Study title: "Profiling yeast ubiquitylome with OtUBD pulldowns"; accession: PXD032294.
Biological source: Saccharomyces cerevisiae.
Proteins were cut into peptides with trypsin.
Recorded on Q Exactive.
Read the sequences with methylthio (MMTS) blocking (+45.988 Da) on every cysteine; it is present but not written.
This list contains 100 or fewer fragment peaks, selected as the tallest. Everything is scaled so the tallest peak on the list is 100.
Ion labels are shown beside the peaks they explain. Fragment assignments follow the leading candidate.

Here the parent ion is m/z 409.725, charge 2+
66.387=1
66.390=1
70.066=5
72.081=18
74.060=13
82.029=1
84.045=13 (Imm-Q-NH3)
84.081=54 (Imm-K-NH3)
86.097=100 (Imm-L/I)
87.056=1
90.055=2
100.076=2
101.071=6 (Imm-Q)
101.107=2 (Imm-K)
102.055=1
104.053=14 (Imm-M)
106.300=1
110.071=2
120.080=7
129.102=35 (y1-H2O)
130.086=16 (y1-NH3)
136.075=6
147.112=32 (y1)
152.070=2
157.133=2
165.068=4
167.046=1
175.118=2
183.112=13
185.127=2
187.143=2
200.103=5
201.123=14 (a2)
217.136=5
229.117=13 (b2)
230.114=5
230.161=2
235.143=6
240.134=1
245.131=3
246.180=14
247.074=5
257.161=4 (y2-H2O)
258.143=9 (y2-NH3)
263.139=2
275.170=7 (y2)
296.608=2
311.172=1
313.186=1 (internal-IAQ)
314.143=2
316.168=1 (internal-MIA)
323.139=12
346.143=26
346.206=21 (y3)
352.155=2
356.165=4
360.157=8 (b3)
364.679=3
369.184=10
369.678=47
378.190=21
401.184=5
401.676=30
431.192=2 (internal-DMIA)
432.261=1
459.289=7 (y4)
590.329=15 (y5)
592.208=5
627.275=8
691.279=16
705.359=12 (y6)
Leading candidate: LDMIAQK
Posterior probability: 99%
Close rivals: none
Mods: none
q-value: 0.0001
Neutral mass: 817.435 Da